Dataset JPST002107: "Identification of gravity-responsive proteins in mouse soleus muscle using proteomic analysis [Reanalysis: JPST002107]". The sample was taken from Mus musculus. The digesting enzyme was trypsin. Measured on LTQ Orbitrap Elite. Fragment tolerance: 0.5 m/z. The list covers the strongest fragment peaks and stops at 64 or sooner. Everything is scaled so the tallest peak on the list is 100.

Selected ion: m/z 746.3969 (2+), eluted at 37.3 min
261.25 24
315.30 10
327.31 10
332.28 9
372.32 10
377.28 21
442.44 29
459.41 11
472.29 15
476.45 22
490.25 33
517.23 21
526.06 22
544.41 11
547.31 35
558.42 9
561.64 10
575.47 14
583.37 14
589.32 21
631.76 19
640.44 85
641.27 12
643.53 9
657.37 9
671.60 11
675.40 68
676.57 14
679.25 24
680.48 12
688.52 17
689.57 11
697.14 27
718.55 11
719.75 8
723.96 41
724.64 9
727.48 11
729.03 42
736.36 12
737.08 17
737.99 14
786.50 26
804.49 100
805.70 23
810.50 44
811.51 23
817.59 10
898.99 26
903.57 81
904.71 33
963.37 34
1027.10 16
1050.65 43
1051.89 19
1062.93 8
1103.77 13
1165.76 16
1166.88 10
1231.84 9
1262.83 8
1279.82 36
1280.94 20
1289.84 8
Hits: unknown
Measured neutral mass: 1490.779 Da